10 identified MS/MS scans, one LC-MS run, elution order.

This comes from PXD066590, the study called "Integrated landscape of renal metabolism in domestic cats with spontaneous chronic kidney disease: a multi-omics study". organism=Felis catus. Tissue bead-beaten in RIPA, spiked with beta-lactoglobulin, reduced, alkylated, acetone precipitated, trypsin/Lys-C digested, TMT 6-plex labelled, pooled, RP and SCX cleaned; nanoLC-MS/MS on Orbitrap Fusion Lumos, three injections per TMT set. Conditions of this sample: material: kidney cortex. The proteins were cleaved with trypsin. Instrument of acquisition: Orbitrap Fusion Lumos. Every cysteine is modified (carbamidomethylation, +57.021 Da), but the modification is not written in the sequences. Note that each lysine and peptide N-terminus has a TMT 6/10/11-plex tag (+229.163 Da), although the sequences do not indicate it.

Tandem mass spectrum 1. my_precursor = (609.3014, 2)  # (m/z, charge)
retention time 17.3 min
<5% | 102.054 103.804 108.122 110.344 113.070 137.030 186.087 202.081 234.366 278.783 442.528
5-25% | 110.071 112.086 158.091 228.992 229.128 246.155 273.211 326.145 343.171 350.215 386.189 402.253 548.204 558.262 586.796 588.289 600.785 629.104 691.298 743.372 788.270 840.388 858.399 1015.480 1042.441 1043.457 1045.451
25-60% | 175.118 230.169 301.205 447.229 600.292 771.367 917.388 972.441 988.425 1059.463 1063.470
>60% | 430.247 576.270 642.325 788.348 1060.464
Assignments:
102.054: Imm-E
112.086: Imm-R-NH3
158.091: y1-NH3
175.118: y1
186.087: internal NA
202.081: internal SN
229.128: y2-NH3
230.169: cleaved tag
246.155: y2
273.211: a1
301.205: b1
343.171: y3-NH3
402.253: a2
430.247: b2
447.229: y4
558.262: y5-H2O
576.270: y5
600.292: parent-H2O++
600.785: parent-NH3++
642.325: b4
691.298: y6
743.372: a5
771.367: b5
788.348: y7
840.388: b6-H2O
858.399: b6
917.388: y8
972.441: b7
Top candidate: AEPDESNAR
Reliability: 99%
Bond coverage: 8 of 8
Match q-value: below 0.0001
Taxon: Felis catus

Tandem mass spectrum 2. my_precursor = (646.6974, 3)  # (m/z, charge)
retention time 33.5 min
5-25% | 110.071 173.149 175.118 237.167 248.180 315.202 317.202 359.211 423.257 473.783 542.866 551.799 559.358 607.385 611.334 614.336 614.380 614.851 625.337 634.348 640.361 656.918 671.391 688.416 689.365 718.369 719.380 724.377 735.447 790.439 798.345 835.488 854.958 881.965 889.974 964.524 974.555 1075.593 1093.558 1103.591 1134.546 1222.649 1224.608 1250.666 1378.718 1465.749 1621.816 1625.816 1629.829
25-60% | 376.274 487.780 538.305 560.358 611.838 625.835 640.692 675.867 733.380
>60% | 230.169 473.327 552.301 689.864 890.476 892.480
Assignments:
230.169: cleaved tag
237.167: y2++
315.202: b3-NH3++
376.274: y1
473.327: y2
560.358: y3
640.692: parent-H2O+++
689.864: b10++
724.377: b11-H2O++
733.380: b11++
1378.718: b10
1465.749: b11
Top candidate: FRLDRGDTTSSPK
Reliability: 90%
Bond coverage: 3 of 12
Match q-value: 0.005
Taxon: Felis catus

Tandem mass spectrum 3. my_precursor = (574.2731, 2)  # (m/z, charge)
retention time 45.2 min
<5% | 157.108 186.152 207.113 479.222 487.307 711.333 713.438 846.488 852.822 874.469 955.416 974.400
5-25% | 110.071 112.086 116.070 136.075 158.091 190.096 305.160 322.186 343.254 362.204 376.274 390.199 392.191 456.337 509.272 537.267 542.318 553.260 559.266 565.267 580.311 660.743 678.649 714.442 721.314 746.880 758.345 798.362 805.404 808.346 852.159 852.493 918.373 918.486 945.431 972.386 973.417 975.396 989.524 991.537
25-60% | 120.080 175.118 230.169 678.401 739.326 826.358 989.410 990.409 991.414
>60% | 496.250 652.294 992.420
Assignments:
112.086: Imm-R-NH3
120.080: Imm-F
157.108: y1-H2O
158.091: y1-NH3
175.118: y1
230.169: cleaved tag
305.160: y2-NH3
322.186: y2
362.204: a1
390.199: b1
392.191: y3-NH3
479.222: y4-NH3
496.250: y4
509.272: a2
537.267: b2
565.267: parent-H2O++
652.294: b3
711.333: a4
721.314: b4-H2O
739.326: b4
758.345: y6
798.362: a5
808.346: b5-H2O
826.358: b5
945.431: a6
955.416: b6-H2O
973.417: b6
Top candidate: CFDSSFR
Reliability: 99%
Bond coverage: 6 of 6
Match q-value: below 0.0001
Taxon: Felis catus

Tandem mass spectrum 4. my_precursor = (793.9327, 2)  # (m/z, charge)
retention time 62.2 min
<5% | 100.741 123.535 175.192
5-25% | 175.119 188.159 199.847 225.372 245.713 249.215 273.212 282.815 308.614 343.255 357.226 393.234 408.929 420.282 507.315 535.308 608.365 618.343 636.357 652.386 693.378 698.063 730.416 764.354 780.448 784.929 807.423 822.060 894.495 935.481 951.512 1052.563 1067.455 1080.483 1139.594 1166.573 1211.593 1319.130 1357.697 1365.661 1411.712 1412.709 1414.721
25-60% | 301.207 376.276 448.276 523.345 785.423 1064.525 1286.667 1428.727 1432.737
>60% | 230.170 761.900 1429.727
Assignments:
230.170: cleaved tag
273.212: a1
301.207: b1
376.276: y1
420.282: a2
448.276: b2
507.315: a3
523.345: y2
535.308: b3
608.365: a4
618.343: b4-H2O
636.357: b4
652.386: y3
693.378: b5
780.448: y4
784.929: parent-H2O++
785.423: parent-NH3++
807.423: b6
894.495: y5
935.481: b7
951.512: y6
1052.563: y7
1064.525: b8
1139.594: y8
1211.593: b9
1286.667: y9
Top candidate: AFSTGNQEFK
Reliability: 99%
Bond coverage: 9 of 9
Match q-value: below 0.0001
Taxon: Felis catus

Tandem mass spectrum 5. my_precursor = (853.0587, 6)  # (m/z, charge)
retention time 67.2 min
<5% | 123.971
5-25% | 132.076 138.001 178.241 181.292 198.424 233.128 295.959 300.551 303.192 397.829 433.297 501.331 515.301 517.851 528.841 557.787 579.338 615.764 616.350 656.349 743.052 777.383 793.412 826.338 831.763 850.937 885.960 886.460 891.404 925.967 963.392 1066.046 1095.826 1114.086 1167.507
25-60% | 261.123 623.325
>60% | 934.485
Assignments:
233.128: internal PY-CO
261.123: internal PY
433.297: y2
515.301: b3
579.338: y6++
616.350: b4
623.325: y13+++
656.349: y14+++
743.052: y16+++
793.412: y10++
885.960: y12++
886.460: y12++ M+1
891.404: b6
925.967: y13-NH3++
934.485: y13++
1114.086: y16++
Top candidate: IGDTCDNNQDIDEDGHQNNLDNCPYVPNANQADHDKDGK
Reliability: 90%
Bond coverage: 10 of 38
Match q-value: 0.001
Taxon: Felis catus

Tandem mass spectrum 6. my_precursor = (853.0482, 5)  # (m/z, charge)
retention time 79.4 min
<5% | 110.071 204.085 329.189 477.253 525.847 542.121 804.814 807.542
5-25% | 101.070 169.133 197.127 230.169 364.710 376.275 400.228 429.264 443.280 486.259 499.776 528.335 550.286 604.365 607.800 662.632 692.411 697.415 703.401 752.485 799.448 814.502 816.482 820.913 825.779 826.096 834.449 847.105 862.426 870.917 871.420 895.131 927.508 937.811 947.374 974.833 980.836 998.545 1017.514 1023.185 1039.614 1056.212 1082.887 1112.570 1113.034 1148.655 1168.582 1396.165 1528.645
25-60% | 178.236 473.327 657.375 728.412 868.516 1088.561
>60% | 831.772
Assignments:
101.070: Imm-Q
230.169: cleaved tag
376.275: y1
429.264: b2
473.327: y2
528.335: b3
604.365: y3
657.375: b4
697.415: internal PGQGK
728.412: b5
799.448: b6
814.502: y5
868.516: y12++
927.508: b7
937.811: y22+++
998.545: b8
1023.185: y24+++
1039.614: y7
1056.212: y25+++
1088.561: y26+++
Top candidate: QAVEAAQAPVQQEAEEGRDSSDPGQGKPQPLMPK
Reliability: 90%
Bond coverage: 16 of 33
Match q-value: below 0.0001
Taxon: Felis catus

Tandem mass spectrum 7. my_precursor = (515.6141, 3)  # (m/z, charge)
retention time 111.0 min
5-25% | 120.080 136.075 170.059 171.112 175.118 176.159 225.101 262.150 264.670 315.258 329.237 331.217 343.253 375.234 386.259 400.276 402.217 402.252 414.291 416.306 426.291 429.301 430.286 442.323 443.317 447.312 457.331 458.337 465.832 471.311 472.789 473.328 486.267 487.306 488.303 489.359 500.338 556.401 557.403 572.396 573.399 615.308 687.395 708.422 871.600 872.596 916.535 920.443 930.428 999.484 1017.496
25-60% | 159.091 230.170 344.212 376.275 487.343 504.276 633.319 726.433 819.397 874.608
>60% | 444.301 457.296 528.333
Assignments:
159.091: Imm-W
175.118: y1
230.170: cleaved tag
262.150: y2
344.212: b1
375.234: y3
429.301: a2
457.296: b2
486.267: y4-H2O
500.338: a3
504.276: y4
528.333: b3
615.308: y5-H2O
633.319: y5
708.422: b5-H2O
726.433: b5
819.397: y6
920.443: y7
999.484: y8-H2O
1017.496: y8
Top candidate: NLAPTWEELSR
Reliability: 99%
Bond coverage: 10 of 10
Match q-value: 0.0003
Taxon: Felis catus

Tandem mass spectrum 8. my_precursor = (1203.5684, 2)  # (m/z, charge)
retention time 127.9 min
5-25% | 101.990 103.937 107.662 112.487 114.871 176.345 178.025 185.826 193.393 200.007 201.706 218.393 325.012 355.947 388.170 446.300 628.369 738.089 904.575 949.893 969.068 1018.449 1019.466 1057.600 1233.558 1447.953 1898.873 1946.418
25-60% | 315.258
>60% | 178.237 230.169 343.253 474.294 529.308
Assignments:
230.169: cleaved tag
315.258: a1
343.253: b1
446.300: a2
474.294: b2
529.308: y5
628.369: b4
Top candidate: LMPGLGCTDVDECAEPGLSR
Reliability: 90%
Bond coverage: 4 of 19
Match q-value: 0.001
Taxon: Felis catus

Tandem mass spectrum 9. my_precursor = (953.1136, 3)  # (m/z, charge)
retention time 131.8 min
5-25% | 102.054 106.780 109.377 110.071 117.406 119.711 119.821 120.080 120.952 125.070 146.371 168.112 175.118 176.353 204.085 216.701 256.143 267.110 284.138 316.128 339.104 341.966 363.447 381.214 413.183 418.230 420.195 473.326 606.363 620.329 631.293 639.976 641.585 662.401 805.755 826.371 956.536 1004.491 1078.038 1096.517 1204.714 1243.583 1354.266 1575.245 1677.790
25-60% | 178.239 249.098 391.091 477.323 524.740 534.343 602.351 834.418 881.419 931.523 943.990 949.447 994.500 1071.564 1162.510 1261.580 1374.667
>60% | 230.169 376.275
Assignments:
102.054: Imm-E
230.169: cleaved tag
376.275: y1
391.091: internal CDD
477.323: y2
602.351: b3
606.363: y3
881.419: y5
994.500: y6
1162.510: b8
1243.583: b9-H2O
1261.580: b9
1374.667: b10
1677.790: y12-H2O
Top candidate: ICVCDNGNVLCDDVICDETK
Reliability: 90%
Bond coverage: 9 of 19
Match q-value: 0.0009
Taxon: Felis catus

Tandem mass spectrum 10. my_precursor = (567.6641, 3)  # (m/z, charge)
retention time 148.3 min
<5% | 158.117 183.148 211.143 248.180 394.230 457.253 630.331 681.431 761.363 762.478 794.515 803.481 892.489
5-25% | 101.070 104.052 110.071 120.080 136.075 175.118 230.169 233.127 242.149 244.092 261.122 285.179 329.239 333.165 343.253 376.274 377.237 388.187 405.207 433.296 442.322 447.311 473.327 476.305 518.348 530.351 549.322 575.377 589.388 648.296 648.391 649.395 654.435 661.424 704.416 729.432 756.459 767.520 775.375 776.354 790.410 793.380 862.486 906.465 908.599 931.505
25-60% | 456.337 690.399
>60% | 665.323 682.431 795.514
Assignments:
101.070: Imm-Q
136.075: Imm-Y
175.118: y1
183.148: internal LP-CO
211.143: internal LP
230.169: cleaved tag
233.127: internal PY-CO
242.149: internal LQ
261.122: internal PY
333.165: y5++
343.253: b1
405.207: y3
456.337: b2
648.296: y5-NH3
654.435: a4
665.323: y5
682.431: b4
767.520: a5
775.375: y6-H2O
776.354: y6-NH3
793.380: y6
795.514: b5
906.465: y7
908.599: b6
Top candidate: LLPELLQPYTER
Reliability: 99%
Bond coverage: 8 of 11
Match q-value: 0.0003
Taxon: Felis catus